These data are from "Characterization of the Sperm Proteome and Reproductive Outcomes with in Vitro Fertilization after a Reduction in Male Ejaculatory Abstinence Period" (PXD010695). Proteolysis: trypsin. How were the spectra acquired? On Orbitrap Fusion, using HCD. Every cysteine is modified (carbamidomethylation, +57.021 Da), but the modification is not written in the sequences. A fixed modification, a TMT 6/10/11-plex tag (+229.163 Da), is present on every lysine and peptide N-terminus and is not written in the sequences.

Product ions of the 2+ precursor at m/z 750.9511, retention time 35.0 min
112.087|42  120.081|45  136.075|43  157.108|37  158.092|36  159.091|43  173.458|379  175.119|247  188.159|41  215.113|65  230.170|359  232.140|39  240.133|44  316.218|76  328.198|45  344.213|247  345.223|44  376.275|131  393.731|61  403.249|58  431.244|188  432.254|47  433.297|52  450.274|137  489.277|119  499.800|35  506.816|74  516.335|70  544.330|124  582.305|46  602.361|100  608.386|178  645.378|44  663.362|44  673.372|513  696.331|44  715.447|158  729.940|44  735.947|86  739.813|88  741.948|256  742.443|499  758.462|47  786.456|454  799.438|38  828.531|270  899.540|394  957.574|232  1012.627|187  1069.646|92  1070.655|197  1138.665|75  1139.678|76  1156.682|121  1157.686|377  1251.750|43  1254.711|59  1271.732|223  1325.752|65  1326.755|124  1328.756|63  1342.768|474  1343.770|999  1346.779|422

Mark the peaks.
y_1	175.119
y_2	232.140
y_3	345.223
y_4	432.254
y_5	489.277
y_6	602.361
y_7	715.447
y_8	828.531
y_9	957.574
y_10	1070.655
y_11	1157.686
b_1	344.213
b_2	431.244
b_3	544.330
b_4	673.372
b_5	786.456
b_6	899.540
b_7	1012.627
b_8	1069.646
b_9	1156.682
y_1-H2O	157.108
y_1-NH3	158.092
y_2-NH3	215.113
y_3-NH3	328.198
y_11-H2O	1139.678
b_9-H2O	1138.665
b_10-H2O	1251.750
a_1	316.218
a_2	403.249
a_3	516.335
a_4	645.378
a_5	758.462
precursor-H2O^2	741.948
precursor-NH3^2	742.443
R-NH3 immonium	112.087
tag ion	230.170

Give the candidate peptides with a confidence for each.
* NSLEILLGSIGR	near certain, 99%

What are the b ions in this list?
b1, b2, b3, b4, b5, b6, b7, b8 and b9.

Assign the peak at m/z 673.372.
m/z 673.372 is labelled b_4, which refers to the first 4 residues (NSLE), charge 1+.

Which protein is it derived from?
COMM domain-containing protein 3 (COMMD3, Q9UBI1), residues 109 to 120.